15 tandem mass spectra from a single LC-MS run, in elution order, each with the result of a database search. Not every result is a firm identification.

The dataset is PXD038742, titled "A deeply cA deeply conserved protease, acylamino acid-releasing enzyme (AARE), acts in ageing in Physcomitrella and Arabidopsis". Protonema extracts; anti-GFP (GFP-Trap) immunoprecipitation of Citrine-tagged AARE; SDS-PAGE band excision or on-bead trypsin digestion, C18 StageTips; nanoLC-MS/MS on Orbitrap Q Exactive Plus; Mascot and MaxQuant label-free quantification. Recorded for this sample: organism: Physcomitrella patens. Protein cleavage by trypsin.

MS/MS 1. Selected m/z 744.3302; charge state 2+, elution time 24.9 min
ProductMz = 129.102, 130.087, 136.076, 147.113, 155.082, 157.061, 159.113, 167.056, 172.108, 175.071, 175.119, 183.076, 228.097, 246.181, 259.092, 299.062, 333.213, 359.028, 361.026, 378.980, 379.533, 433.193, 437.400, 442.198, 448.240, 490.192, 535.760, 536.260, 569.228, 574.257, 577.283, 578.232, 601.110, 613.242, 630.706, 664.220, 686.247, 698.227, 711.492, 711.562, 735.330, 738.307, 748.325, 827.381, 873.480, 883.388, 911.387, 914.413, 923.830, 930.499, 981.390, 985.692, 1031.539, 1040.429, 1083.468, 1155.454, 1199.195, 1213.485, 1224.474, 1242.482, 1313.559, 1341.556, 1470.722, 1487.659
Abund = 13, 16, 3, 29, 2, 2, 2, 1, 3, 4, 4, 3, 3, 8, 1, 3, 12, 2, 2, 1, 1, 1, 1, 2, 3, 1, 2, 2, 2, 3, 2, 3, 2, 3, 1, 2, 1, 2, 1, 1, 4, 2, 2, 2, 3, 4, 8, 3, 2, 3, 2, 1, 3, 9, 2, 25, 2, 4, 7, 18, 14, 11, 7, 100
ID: not identified

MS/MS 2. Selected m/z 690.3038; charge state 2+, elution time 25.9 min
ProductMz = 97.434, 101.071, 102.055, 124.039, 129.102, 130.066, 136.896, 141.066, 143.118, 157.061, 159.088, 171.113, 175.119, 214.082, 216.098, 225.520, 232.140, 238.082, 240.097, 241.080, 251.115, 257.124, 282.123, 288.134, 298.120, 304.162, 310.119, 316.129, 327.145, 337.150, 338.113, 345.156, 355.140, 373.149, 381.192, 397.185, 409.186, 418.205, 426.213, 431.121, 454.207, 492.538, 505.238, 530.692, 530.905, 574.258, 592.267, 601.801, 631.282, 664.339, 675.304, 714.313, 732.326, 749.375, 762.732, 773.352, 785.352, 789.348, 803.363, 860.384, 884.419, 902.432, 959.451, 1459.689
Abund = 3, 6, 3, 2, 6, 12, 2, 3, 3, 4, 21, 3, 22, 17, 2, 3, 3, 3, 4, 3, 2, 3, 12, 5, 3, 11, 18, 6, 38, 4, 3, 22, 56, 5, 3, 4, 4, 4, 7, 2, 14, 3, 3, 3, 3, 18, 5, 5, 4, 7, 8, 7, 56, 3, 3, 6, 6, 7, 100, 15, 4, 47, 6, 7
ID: unknown

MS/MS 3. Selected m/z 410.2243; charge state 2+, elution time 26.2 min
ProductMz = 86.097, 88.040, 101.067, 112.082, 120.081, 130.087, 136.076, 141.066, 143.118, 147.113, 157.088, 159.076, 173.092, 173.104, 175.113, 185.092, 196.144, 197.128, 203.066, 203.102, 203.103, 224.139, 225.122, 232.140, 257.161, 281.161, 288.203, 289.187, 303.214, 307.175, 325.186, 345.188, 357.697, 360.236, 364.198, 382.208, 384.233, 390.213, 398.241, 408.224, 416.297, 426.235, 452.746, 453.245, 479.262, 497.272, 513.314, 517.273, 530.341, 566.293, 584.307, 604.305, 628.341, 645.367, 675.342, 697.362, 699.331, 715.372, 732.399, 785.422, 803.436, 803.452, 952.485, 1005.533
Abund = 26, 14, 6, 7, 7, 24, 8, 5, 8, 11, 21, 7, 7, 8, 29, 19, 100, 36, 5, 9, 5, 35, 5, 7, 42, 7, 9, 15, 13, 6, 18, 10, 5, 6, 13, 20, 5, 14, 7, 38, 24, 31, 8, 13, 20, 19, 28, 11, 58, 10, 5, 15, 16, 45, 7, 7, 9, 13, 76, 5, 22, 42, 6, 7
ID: no confident match

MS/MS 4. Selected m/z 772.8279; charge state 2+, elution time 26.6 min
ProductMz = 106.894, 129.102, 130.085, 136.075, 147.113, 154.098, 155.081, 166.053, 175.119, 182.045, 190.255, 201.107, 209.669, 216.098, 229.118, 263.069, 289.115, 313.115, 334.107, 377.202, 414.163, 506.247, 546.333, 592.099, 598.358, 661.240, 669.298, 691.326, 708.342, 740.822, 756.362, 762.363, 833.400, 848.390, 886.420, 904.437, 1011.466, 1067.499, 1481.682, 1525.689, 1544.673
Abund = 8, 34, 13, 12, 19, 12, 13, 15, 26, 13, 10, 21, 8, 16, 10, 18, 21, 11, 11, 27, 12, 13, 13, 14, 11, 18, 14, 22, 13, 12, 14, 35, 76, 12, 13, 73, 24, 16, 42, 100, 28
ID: SGADM(ox)YAAANAETEK 0.99
Peak identities:
y1-H2O	129.102
y1-NH3	130.085
imm. Y	136.075
y1	147.113
b3	216.098
b4-H2O	313.115
internal ADM(ox)	334.107
y3	377.202
b5-CH4SO	414.163
y4	506.247
y6	691.326
y7	762.363
y8	833.400
y9-H2O	886.420
y9	904.437
y10	1067.499

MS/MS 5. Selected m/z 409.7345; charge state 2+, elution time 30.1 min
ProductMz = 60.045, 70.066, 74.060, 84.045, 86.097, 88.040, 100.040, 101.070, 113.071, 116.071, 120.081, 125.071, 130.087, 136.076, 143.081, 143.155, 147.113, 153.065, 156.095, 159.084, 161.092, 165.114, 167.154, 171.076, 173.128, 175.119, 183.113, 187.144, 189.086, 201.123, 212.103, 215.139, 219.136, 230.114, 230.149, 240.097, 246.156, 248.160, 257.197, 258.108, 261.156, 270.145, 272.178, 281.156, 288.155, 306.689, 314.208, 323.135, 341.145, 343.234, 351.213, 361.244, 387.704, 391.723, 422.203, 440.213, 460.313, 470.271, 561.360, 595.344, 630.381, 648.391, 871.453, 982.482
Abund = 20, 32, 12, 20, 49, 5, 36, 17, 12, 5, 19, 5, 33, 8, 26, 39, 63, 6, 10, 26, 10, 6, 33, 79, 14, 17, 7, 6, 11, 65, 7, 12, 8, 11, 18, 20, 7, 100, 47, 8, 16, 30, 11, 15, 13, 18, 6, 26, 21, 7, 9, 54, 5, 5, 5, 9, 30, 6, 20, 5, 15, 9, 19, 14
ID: unknown

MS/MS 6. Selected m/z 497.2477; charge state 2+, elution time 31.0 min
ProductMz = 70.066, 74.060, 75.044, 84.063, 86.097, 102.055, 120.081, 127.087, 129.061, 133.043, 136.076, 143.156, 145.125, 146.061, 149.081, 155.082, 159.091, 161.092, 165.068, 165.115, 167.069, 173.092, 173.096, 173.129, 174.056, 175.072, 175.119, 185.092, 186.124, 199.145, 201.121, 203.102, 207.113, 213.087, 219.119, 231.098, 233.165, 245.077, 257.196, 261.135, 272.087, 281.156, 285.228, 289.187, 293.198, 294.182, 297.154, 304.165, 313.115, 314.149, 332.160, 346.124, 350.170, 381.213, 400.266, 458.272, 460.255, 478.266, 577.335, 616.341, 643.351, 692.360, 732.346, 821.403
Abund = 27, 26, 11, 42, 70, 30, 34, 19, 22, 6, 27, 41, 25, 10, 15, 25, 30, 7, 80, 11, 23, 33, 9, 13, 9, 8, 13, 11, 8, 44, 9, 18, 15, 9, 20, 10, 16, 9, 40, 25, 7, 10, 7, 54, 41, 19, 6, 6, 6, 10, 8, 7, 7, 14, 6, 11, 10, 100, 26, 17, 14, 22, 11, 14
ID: unknown

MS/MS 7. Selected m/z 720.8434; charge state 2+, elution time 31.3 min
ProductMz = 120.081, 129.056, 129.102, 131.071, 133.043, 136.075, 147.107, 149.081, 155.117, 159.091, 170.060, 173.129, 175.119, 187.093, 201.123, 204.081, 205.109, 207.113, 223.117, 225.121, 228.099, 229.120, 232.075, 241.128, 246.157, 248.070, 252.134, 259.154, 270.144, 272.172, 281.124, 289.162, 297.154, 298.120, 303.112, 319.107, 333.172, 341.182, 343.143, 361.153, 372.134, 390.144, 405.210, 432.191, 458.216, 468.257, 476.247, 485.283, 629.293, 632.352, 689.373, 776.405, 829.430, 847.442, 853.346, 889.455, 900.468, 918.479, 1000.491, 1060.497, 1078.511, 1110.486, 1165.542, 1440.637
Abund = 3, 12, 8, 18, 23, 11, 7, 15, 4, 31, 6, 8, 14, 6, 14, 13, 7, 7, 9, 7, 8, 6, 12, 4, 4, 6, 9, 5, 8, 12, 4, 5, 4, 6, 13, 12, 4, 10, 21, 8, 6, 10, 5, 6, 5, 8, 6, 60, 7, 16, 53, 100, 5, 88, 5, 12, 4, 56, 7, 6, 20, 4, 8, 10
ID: not identified

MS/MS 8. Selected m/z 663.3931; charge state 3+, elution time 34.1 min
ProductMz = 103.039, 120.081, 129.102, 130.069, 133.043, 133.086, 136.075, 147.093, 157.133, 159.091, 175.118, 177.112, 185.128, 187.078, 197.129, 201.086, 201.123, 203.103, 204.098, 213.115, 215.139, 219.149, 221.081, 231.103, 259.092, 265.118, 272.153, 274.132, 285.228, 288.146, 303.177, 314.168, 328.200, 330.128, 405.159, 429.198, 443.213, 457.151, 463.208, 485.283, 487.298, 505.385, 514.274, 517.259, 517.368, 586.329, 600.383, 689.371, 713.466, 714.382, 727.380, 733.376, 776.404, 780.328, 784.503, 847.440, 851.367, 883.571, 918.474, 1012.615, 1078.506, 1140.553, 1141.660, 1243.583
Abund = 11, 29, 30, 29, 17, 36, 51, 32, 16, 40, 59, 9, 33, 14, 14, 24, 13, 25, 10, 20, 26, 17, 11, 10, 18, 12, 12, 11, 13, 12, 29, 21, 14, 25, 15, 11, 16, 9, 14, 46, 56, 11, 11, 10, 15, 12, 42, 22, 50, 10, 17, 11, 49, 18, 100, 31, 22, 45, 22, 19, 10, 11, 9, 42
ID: unidentified
Seems to contain ions of: IAEEVAIIPSKR/2 at m/z 663.39, with y1 175.118, b2 185.128, b4 443.213, y4 487.298, y5 600.383, y6 713.466, y7 784.503, y8 883.571, y9 1012.615, y10 1141.660

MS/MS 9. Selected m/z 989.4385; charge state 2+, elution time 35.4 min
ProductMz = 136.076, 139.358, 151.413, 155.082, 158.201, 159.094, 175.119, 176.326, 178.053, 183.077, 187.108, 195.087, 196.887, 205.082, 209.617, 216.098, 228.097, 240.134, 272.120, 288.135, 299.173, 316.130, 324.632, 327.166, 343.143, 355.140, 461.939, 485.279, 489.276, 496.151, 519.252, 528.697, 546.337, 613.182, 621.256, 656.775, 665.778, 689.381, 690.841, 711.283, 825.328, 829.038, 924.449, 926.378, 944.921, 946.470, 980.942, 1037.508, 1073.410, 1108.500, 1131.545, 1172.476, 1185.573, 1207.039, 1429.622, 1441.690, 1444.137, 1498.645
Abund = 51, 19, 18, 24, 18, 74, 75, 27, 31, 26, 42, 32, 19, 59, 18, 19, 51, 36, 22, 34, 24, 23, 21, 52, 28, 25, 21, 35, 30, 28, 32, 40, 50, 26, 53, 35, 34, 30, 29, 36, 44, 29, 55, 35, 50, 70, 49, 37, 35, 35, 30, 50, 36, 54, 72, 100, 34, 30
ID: GHGEC(cam)GLNTM(ox)VSAVSASVDA 0.95
Peak identities:
b2	195.087
y2	205.082
b10-NH3++	528.697
b12-H2O++	621.256
b13-H2O++	656.775
b13++	665.778
b7	711.283
b8	825.328
b9	926.378
b19++	944.921
b10	1073.410
b11	1172.476
b14	1429.622
b15-H2O	1498.645

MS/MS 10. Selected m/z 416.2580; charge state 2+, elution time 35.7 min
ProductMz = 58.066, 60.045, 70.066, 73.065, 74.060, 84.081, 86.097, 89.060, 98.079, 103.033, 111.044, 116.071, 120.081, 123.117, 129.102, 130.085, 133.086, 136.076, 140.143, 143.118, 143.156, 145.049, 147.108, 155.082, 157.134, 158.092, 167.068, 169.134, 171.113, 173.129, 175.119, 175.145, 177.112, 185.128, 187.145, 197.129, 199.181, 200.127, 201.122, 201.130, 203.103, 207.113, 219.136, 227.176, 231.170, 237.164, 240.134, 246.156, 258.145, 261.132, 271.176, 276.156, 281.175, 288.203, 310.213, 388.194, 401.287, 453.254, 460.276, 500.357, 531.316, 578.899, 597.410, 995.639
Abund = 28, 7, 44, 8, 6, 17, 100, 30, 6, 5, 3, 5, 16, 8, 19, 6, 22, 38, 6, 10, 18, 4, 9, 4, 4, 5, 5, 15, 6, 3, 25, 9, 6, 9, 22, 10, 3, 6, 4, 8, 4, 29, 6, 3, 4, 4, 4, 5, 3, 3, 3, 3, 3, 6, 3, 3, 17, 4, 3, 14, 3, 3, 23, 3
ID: AYPVLIR 0.85
Peak identities:
imm. P	70.066
imm. L/I	86.097
imm. Y	136.076
y1-NH3	158.092
internal PV-CO	169.134
y1	175.119
internal PV	197.129
internal LI-CO	199.181
a2	207.113
internal LI	227.176
y2-NH3	271.176
y2	288.203
internal PVL	310.213
y3	401.287
y4	500.357
y5	597.410

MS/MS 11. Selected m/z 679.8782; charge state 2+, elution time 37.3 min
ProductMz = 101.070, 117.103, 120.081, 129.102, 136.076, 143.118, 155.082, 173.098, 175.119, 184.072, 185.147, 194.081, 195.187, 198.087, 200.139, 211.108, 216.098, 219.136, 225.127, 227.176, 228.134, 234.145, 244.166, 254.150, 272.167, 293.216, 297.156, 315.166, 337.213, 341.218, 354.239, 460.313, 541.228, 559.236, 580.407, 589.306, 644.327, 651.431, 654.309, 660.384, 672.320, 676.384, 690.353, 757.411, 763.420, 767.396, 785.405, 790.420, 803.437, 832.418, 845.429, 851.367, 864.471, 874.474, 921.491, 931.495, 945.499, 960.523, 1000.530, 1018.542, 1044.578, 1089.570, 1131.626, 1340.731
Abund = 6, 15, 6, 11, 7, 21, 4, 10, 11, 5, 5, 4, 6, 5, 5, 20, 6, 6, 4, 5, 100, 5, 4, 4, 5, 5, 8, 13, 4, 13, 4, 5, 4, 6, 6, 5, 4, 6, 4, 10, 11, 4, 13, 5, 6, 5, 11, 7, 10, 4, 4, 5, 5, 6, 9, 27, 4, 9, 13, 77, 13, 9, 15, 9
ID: VQLPGTSSELLSK 0.98
Peak identities:
imm. Q	101.070
y1-H2O	129.102
internal PG	155.082
a2	200.139
b2-NH3	211.108
internal LL	227.176
b2	228.134
y2	234.145
b3	341.218
y4	460.313
internal PGTSSE	559.236
y6	676.384
y7	763.420
y8	864.471
y9	921.491
y10-H2O	1000.530
y10	1018.542
y11	1131.626
Likely co-fragmented peptide: QSVLGAITSAQQR/2 at m/z 679.87, with y1 175.119, b2 216.098, b3 315.166, y5 589.306, y6 690.353, y7 803.437, y8 874.474, y9 931.495, y10 1044.578

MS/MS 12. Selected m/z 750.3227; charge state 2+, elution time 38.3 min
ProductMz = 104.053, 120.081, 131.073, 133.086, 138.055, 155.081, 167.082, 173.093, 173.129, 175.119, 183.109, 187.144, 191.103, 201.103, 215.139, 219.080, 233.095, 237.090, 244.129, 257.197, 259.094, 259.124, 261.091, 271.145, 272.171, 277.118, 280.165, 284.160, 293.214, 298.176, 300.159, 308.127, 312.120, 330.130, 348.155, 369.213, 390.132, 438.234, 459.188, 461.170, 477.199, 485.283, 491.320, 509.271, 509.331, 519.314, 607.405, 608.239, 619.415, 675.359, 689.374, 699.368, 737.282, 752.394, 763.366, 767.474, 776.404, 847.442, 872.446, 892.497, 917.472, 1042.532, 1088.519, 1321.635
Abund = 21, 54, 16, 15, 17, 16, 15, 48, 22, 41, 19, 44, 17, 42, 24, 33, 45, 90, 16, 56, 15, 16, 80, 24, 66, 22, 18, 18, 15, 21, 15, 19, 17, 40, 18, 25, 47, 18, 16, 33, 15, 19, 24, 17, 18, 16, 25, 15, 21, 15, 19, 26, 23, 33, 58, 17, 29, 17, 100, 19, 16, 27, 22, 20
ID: no peptide assigned

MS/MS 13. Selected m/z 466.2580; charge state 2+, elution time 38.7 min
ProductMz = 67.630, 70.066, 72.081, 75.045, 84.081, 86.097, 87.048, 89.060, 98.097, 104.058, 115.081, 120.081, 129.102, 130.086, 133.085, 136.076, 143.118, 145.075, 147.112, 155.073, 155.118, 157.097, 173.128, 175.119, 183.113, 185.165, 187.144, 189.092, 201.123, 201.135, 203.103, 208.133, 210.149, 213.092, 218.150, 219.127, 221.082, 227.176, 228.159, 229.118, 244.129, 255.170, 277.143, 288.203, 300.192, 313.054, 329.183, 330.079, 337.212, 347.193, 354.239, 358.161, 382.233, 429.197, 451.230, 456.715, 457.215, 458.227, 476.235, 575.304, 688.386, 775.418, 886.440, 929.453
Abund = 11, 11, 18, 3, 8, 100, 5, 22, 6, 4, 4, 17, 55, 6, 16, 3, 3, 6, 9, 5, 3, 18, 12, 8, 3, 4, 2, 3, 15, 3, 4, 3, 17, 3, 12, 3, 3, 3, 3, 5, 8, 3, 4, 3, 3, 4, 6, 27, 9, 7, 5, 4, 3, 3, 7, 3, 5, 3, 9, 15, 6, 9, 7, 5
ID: no peptide assigned

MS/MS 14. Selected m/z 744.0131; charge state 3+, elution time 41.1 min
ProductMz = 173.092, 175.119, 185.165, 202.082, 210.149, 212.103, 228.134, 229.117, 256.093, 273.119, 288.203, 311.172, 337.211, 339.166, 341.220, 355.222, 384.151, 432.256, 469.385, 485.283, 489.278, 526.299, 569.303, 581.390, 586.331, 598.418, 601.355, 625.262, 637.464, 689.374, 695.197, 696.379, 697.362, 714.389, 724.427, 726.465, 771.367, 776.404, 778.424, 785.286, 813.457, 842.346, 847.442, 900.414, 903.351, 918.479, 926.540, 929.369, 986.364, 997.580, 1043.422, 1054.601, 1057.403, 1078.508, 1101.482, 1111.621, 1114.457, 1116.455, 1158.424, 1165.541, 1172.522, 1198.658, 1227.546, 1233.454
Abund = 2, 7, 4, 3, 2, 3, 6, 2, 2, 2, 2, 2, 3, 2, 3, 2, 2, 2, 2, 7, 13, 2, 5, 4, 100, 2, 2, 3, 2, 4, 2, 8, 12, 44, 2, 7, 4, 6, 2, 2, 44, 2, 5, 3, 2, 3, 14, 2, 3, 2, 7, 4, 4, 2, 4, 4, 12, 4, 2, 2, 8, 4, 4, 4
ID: none found

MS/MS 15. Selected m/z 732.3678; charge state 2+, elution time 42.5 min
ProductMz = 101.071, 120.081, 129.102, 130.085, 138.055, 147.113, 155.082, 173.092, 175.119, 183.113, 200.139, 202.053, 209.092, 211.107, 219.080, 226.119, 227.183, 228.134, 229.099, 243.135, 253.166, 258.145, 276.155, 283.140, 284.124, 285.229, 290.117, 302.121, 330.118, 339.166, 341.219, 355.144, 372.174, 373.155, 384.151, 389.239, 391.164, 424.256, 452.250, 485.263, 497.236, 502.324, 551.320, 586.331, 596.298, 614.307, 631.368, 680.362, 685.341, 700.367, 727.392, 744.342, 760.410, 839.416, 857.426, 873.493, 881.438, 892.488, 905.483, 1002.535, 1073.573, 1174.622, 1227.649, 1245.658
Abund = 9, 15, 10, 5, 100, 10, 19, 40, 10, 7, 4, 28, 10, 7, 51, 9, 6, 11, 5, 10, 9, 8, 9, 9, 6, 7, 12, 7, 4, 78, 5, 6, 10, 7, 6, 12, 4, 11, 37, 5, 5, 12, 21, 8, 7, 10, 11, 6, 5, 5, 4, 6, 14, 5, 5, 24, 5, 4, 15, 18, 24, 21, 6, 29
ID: no peptide assigned